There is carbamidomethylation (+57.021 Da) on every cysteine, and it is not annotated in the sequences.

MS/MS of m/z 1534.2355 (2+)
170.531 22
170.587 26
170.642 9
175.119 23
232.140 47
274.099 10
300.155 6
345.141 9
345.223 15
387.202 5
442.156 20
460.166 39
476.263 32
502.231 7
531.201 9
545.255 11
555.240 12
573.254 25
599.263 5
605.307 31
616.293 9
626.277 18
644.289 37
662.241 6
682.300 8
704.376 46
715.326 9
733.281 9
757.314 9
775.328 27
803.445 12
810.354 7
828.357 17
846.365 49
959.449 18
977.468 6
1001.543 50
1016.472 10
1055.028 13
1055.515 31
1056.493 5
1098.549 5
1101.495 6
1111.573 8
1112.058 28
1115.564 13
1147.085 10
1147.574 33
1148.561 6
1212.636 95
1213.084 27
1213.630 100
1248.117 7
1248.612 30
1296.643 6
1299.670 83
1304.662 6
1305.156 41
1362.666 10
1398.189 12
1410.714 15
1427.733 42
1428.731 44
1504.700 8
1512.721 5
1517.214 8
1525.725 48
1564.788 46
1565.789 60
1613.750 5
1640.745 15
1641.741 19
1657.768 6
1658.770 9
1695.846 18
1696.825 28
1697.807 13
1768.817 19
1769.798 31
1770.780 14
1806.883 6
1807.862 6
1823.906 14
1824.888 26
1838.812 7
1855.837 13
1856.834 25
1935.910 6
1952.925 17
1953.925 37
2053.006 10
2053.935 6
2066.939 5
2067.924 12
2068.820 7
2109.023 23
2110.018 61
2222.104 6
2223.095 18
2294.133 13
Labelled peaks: 175.119 [y1] | 232.140 [y2] | 345.223 [y3] | 476.263 [y4] | 605.307 [y5] | 704.376 [y6] | 803.445 [y7] | 1001.543 [y9] | 1212.636 [y11] | 1299.670 [y12] | 1427.733 [y13] | 1564.788 [y14] | 1695.846 [y15] | 1823.906 [y16] | 1952.925 [y17] | 2109.023 [y19] | 1055.028 [y19++] | 2222.104 [y20] | 1111.573 [y20++] | 1147.085 [y21++] | 1248.117 [y23++] | 1304.662 [y24++] | 274.099 [b3] | 345.141 [b4] | 460.166 [b5] | 573.254 [b6] | 644.289 [b7] | 775.328 [b8] | 846.365 [b9] | 959.449 [b10] | 1016.472 [b11] | 1640.745 [b16] | 1768.817 [b17] | 1855.837 [b18] | 2066.939 [b20] | 1098.549 [y10-NH3] | 1410.714 [y13-NH3] | 1806.883 [y16-NH3] | 1935.910 [y17-NH3] | 442.156 [b5-H2O] | 555.240 [b6-H2O] | 626.277 [b7-H2O] | 757.314 [b8-H2O] | 828.357 [b9-H2O] | 1838.812 [b18-NH3] | 545.255 [a6] | 616.293 [a7] | 1525.725 [precursor-NH3++] | 300.155 [int ADI] | 1213.630 [y11 isotope] | 1428.731 [y13 isotope] | 1565.789 [y14 isotope] | 1641.741 [b16 isotope] | 1856.834 [b18 isotope] | 1953.925 [y17 isotope]
Match: SGEADIAMAIGVEQMHQSPNPTVVEMIGR (confidence 0.99)
Modifications: none
Elemental formula: C128H211N37O44S3
Calculated monoisotopic mass: 3066.4573 Da
Error: -0.3 ppm
Explained intensity: 68%
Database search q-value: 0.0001
Observed mass: 3066.456 Da
Order not fixed by the main ion series: S1-E3, P19-N20, P21-T22

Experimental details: Sample details: organism: Metallosphaera javensis; material: whole cells; treatment: none (host monoculture). Proteins were digested with trypsin. Spectra were acquired by HCD fragmentation; the instrument was Orbitrap Exploris 480.